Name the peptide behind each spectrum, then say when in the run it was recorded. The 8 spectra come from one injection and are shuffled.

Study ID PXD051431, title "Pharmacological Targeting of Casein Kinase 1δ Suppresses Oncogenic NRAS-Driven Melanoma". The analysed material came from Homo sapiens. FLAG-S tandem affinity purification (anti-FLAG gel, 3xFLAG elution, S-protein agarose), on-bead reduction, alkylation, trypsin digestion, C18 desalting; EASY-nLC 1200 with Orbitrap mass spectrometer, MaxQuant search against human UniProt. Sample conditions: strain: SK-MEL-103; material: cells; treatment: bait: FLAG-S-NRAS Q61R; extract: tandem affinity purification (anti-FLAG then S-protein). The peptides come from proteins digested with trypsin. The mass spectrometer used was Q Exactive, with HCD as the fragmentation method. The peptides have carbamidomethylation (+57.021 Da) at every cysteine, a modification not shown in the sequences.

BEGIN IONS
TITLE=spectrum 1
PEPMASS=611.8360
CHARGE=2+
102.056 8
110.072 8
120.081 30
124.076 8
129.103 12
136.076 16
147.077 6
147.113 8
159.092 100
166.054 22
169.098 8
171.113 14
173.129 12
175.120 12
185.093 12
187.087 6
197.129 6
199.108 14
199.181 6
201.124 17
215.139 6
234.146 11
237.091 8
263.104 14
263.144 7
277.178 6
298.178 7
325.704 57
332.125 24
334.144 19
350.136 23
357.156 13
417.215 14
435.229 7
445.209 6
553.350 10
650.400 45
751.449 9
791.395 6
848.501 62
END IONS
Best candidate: TSWPTPPPALR
Conf.: almost certain, 99%
Other contenders: none found
Labelled peaks:
- y1+, 175.12
- y5+, 553.35
- y5++, 277.18
- y6+, 650.40
- y6++, 325.70
- y7+, 751.45
- y8+, 848.50
- b3-H2O+, 357.16
- int. PA, 169.10
- int. PT-CO, 171.11
- int. PT, 199.11
- imm(W), 159.09
Elution time: 52.3 minutes

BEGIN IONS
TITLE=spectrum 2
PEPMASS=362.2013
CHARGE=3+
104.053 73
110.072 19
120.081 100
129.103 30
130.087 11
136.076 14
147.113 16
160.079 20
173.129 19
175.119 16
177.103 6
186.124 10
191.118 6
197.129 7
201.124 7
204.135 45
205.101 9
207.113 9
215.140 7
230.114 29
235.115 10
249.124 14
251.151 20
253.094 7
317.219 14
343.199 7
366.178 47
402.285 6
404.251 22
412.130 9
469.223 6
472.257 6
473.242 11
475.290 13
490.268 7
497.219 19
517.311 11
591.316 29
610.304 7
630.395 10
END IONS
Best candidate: LHDMLASLGK
Conf.: almost certain, 99%
Other contenders: none found
Labelled peaks:
- y1+, 147.11
- y2+, 204.14
- y3+, 317.22
- y4+, 404.25
- y5+, 475.29
- b2+, 251.15
- b3+, 366.18
- b4+, 497.22
- b5+, 610.30
- y1-H2O+, 129.10
- y1-NH3+, 130.09
- y2-H2O+, 186.12
- a4+, 469.22
- int. SL-CO, 173.13
- int. SL, 201.12
- int. HD, 253.09
- imm(M), 104.05
- imm(H), 110.07
Elution time: 44.2 minutes

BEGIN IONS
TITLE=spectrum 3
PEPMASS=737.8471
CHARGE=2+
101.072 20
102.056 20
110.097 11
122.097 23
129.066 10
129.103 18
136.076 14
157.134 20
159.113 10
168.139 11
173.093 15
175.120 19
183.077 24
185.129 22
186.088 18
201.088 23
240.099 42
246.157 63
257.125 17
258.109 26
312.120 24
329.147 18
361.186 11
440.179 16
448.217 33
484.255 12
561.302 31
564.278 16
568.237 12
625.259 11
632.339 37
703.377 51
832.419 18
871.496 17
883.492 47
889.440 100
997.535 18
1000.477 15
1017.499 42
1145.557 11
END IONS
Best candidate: EAEQQGEAALSDAR
Conf.: almost certain, 99%
Other contenders: none found
Labelled peaks:
- y1+, 175.12
- y2+, 246.16
- y3+, 361.19
- y4+, 448.22
- y5+, 561.30
- y6+, 632.34
- y7+, 703.38
- y8+, 832.42
- y9+, 889.44
- y10+, 1017.50
- y11+, 1145.56
- b2+, 201.09
- y10-NH3+, 1000.48
- y11-H2O++, 564.28
- b2-H2O+, 183.08
- b3-H2O+, 312.12
- b4-H2O+, 440.18
- b5-H2O+, 568.24
- b6-H2O+, 625.26
- a1+, 102.06
- a2+, 173.09
- int. AL-CO, 157.13
- int. AL, 185.13
- int. QG, 186.09
- int. EQ-H2O, 240.10
- int. QQ, 257.13
- int. EQ, 258.11
- int. AEQ, 329.15
- imm(Q), 101.07
Elution time: 34.0 minutes

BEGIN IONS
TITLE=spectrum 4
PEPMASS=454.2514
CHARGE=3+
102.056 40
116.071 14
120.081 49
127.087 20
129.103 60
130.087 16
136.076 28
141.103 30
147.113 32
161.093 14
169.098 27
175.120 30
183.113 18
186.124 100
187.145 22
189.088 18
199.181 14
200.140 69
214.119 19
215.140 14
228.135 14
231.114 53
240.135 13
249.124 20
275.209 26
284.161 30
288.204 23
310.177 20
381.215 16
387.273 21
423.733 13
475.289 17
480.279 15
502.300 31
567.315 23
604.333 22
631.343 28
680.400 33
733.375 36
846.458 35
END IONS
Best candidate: NVSTLLEEAEKK
Conf.: almost certain, 99%
Other contenders: none found
Labelled peaks:
- y1+, 147.11
- y2+, 275.21
- y4+, 475.29
- y5+, 604.33
- y6+, 733.38
- y7+, 846.46
- y7++, 423.73
- y8++, 480.28
- b2+, 214.12
- y1-H2O+, 129.10
- y1-NH3+, 130.09
- a2+, 186.12
- imm(E), 102.06
Elution time: 47.3 minutes

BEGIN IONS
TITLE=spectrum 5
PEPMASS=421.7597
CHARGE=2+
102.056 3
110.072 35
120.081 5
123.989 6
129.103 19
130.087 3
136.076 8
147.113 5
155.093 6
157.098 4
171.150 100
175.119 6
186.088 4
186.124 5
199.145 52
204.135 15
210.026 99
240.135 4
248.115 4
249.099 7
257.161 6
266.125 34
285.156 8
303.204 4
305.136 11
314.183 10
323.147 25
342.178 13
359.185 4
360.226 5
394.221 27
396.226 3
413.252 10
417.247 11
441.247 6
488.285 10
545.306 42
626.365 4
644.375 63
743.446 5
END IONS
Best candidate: VVVGAGGVGK
Conf.: almost certain, 99%
Other contenders: none found
Labelled peaks:
- y1+, 147.11
- y2+, 204.14
- y3+, 303.20
- y4+, 360.23
- y5+, 417.25
- y6+, 488.29
- y7+, 545.31
- y8+, 644.38
- y9+, 743.45
- b2+, 199.15
- y1-H2O+, 129.10
- y1-NH3+, 130.09
- y2-H2O+, 186.12
- a2+, 171.15
- int. VG, 157.10
- int. GAG, 186.09
- int. VGAG, 285.16
Elution time: 27.7 minutes

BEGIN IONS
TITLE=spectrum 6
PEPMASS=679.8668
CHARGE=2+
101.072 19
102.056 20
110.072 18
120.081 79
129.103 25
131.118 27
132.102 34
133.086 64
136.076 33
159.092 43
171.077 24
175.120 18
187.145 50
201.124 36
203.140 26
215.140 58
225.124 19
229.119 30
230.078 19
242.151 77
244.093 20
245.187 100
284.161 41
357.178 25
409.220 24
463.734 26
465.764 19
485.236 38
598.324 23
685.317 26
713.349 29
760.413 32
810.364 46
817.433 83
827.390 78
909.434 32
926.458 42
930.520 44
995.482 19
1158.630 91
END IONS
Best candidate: LQNELDNVSTLL
Conf.: almost certain, 99%
Other contenders: none found
Labelled peaks:
- y1+, 132.10
- y2+, 245.19
- b2+, 242.15
- b4+, 485.24
- b5+, 598.32
- b6+, 713.35
- b7+, 827.39
- b8+, 926.46
- b2-NH3+, 225.12
- b7-NH3+, 810.36
- b8-NH3+, 909.43
- b9-H2O+, 995.48
- int. NEL, 357.18
- imm(Q), 101.07
- imm(E), 102.06
Elution time: 75.3 minutes

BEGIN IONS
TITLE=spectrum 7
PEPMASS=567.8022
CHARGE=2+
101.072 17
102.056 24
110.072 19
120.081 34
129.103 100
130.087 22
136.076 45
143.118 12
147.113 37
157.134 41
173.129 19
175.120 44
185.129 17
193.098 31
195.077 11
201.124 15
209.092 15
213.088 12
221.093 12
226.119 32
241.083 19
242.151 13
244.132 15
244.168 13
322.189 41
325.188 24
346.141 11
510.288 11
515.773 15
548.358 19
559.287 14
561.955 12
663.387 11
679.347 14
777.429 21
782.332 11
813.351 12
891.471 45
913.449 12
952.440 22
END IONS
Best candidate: DKNNDLLFR
Conf.: almost certain, 99%
Other contenders: none found
Labelled peaks:
- y1+, 175.12
- y2+, 322.19
- y4+, 548.36
- y5+, 663.39
- y6+, 777.43
- y7+, 891.47
- y8++, 510.29
- b2+, 244.13
- b2-H2O+, 226.12
- prec-NH3++, 559.29
- imm(F), 120.08
Elution time: 40.4 minutes

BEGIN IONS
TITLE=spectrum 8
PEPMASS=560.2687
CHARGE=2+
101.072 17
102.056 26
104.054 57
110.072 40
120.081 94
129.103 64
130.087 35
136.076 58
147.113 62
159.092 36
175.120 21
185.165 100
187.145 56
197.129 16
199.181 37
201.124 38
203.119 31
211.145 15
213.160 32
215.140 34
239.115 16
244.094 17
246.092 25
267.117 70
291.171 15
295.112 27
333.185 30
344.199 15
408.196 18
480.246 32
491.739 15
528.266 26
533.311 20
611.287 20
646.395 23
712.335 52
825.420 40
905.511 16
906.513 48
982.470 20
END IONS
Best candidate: M(ox)FLTMFGEK
Conf.: almost certain, 99%
Other contenders: none found
Labelled peaks:
- y1+, 147.11
- y4+, 480.25
- y5+, 611.29
- y6+, 712.34
- y7+, 825.42
- b2+, 295.11
- b3+, 408.20
- y1-H2O+, 129.10
- y1-NH3+, 130.09
- b3-CH4SO+, 344.20
- a2+, 267.12
- prec-CH4SO++, 528.27
- imm(E), 102.06
- imm(M), 104.05
- imm(F), 120.08
Elution time: 62.1 minutes